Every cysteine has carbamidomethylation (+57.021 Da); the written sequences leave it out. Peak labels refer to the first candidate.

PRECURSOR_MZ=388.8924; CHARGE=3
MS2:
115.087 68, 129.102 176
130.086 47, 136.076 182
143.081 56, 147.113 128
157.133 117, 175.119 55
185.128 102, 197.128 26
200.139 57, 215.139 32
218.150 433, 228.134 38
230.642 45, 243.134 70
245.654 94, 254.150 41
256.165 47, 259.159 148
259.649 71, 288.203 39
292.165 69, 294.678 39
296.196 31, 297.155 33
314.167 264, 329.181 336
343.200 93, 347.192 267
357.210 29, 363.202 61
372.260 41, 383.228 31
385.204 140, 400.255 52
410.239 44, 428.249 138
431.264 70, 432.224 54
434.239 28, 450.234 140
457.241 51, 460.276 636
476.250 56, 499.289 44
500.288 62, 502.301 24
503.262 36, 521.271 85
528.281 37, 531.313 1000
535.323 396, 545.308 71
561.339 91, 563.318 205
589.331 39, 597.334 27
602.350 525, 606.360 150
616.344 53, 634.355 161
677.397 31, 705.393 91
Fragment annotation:
- y1, 147.113
- y2, 218.150
- y3, 347.192
- y4, 460.276
- y4++, 230.642
- y5, 531.313
- y6, 602.350
- b2, 292.165
- b3, 363.202
- b4, 450.234
- b5, 563.318
- b6, 634.355
- b7, 705.393
- y1-H2O, 129.102
- y1-NH3, 130.086
- y2-H2O, 200.139
- y3-H2O, 329.181
- y9-H2O++, 428.249
- b4-H2O, 432.224
- b5-H2O, 545.308
- b6-H2O, 616.344
- a5, 535.323
- a6, 606.360
- a7, 677.397
- internal-AA-CO, 115.087
- internal-AA, 143.081
- internal-IA-CO, 157.133
- internal-IA, 185.128
- internal-LE-CO, 215.139
- internal-LE, 243.134
- internal-IAA, 256.165
- internal-ASIA, 343.200
- internal-KASI, 400.255
- imm. Y, 136.076
Suggested sequence: YKASIAALEAK 99%
Modifications: none
Molecular formula: C53H89N13O16
Calculated monoisotopic mass: 1163.6550 Da
Intensity explained: 77%
Source protein: Myosin-9 (Myh9, Q8VDD5)
Location: 1805-1815
Organism: Mus musculus
Neutral mass: 1163.655 Da
Residues whose order the peaks leave open: Y1-K2

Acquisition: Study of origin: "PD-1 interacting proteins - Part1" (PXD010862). Sample source (organism): Mus musculus. Recorded for this sample: material: CD4+ effector T cells; extract: Strep-Tactin affinity purification of PD-1 complexes. The digestion used trypsin. The mass spectrometer used for acquisition was Orbitrap Fusion Lumos. Fragments with a clear isotope pattern were recalculated as singly charged ions.